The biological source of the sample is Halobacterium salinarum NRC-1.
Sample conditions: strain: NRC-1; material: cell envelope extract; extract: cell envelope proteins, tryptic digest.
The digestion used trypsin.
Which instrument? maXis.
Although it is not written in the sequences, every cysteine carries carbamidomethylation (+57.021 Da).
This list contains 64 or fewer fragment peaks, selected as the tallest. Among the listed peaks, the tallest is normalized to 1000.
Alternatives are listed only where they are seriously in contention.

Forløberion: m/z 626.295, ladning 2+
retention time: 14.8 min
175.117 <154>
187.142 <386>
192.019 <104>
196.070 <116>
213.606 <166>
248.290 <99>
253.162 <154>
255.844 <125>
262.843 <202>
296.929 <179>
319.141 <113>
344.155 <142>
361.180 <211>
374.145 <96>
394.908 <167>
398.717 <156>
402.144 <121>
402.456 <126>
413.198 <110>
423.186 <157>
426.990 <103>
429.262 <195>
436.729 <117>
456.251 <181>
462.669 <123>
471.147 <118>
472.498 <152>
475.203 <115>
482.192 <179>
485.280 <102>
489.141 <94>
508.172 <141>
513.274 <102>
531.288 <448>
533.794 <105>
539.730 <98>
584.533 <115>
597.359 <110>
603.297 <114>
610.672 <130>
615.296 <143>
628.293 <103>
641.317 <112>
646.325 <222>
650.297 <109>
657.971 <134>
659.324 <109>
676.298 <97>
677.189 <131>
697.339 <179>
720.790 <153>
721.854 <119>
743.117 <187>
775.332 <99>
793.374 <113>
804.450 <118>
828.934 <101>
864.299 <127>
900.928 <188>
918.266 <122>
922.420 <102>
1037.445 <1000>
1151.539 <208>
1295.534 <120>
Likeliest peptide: TIDEFDGLADR
Confidence in the match: near certain
Other candidates: none
PTMs: none | Chemical formula: C53H82N14O21 | Bonds covered: 6 of 10 | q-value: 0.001 | Observed mass: 1250.575 Da | Order not fixed by the main ion series: T1-I2, F5-D6, G7-L8, A9-D10
Fragment ions:
y9 1037.445
y5 531.288
a2 187.142
y3 361.180
y4-H2O 456.251
y1 175.117
y3-NH3 344.155
y7 793.374
y6-H2O 628.293
y5-H2O 513.274
y8 922.420